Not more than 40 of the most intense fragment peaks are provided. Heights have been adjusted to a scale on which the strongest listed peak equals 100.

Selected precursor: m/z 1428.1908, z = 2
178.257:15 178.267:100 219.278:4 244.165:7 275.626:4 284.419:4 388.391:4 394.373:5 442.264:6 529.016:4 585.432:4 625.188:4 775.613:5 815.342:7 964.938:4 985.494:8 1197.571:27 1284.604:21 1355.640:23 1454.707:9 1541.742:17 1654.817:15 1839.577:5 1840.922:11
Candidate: SLSPDDAESLSVLSVASPDTANQEPTPK, fairly high
Modifications: none
Molecular formula: C120H195N31O49
Monoisotopic mass: 2854.3720 Da
Error: -1.7 ppm
Share of listed intensity explained: 48%
Bonds covered: 11 of 27
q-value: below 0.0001
Order not shown by the fragments: S1-E8, S9-L10, S11-V12, P18-D19, T20-E24, P25-T26, P27-K28
Annotation:
244.165 y2
442.264 y4
985.494 y9
1197.571 y11
1284.604 y12
1355.640 y13
1454.707 y14
1541.742 y15
1654.817 y16
1840.922 y18
815.342 b8

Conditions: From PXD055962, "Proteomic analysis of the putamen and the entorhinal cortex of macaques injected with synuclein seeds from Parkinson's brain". Proteins were subjected to digestion with trypsin. MS2 spectra: HCD, acquired on Orbitrap Fusion Lumos.